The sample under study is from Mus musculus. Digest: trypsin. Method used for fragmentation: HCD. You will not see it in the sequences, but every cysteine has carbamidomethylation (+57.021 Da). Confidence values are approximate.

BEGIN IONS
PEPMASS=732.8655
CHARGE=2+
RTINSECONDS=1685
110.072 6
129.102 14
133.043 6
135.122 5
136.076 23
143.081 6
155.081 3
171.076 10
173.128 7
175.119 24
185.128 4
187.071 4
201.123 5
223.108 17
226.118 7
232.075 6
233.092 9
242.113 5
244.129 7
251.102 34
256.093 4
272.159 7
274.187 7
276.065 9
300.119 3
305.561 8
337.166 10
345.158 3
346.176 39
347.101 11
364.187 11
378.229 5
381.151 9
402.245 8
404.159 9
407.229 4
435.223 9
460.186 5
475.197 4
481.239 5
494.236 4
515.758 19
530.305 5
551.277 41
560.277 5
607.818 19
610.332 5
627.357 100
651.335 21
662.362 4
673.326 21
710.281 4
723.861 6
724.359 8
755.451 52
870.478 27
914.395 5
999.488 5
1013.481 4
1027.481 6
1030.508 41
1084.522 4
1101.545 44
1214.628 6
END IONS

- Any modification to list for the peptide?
  The answer is no.

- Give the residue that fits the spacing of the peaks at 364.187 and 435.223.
  The peaks are 71.036 apart, matching alanine (A) with residue mass 71.037.

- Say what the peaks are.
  [(175.119, "y1"), (274.187, "y2"), (402.245, "y3"), (530.305, "y4"), (627.357, "y5"), (755.451, "y6"), (378.229, "y6^2+"), (870.478, "y7"), (1030.508, "y8"), (515.758, "y8^2+"), (1101.545, "y9"), (551.277, "y9^2+"), (1214.628, "y10"), (607.818, "y10^2+"), (651.335, "y11^2+"), (251.102, "b2"), (364.187, "b3"), (435.223, "b4"), (710.281, "b6"), (610.332, "y5-17"), (1013.481, "y8-17"), (1084.522, "y9-17"), (233.092, "b2-18"), (346.176, "b3-18"), (223.108, "a2"), (407.229, "a4"), (723.861, "precursor-18^2+"), (724.359, "precursor-17^2+"), (173.128, "SI-28 internal"), (185.128, "IA internal"), (201.123, "SI internal"), (226.118, "PQ internal"), (232.075, "AC internal"), (244.129, "DK internal"), (272.159, "SIA internal"), (276.065, "CD internal"), (345.158, "IAC internal"), (347.101, "ACD internal"), (404.159, "CDK internal"), (460.186, "IACD internal"), (475.197, "ACDK internal"), (133.043, "Imm-C(cam)"), (136.076, "Imm-Y")]

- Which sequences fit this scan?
  YSIACDKPQQVR
Probability correct: 99%

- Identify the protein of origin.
  Collagen alpha-2(VI) chain (Col6a2, Q02788), residues 788 to 799.

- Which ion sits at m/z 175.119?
  The signal at m/z 175.119 is annotated y1: the last residue (R), charge 1+.